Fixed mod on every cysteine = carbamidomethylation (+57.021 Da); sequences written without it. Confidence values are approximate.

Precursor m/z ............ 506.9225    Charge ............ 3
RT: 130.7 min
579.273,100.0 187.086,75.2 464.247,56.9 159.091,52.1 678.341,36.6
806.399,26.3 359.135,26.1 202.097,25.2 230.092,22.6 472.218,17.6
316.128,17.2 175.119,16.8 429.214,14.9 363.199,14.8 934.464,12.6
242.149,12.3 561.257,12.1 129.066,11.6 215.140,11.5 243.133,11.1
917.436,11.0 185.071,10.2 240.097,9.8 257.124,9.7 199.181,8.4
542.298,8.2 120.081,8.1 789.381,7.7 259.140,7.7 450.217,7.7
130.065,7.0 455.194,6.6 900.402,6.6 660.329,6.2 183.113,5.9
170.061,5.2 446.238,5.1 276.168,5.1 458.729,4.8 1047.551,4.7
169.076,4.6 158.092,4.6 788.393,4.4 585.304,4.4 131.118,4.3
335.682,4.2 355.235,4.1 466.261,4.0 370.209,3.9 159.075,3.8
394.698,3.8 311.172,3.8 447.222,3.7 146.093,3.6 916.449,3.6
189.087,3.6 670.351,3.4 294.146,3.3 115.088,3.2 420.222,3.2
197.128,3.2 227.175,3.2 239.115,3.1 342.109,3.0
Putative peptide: [+43.0058]-WELLQQVDTSTR, likely
Assignments: 579.273 -> y5 | 464.247 -> y4 | 159.091 -> imm(W) | 678.341 -> y6 | 806.399 -> y7 | 359.135 -> b2 | 202.097 -> a1 | 230.092 -> b1 | 472.218 -> b3 | 175.119 -> y1 | 363.199 -> y3 | 934.464 -> y8 | 242.149 -> internal LQ | 215.140 -> internal EL-28 | 243.133 -> internal EL | 917.436 -> y8-17 | 257.124 -> internal QQ | 199.181 -> internal LL-28 | 789.381 -> y7-17 | 259.140 -> y2-17 | 660.329 -> y6-18 | 446.238 -> y4-18 | 276.168 -> y2 | 458.729 -> y8-18^2 | 1047.551 -> y9 | 158.092 -> y1-17 | 788.393 -> y7-18 | 585.304 -> b4 | 355.235 -> internal LLQ | 370.209 -> internal LQQ | 394.698 -> y7-18^2 | 447.222 -> y4-17 | 916.449 -> y8-18 | 189.087 -> internal TS | 227.175 -> internal LL

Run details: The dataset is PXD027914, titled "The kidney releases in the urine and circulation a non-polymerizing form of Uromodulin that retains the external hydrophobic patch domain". Species: Homo sapiens. Recorded for this sample: material: urine; method: Orbitrap Exploris 480, FAIMS 3 compensation voltages, 180 min gradient. The enzyme used for digestion was trypsin. These are HCD spectra.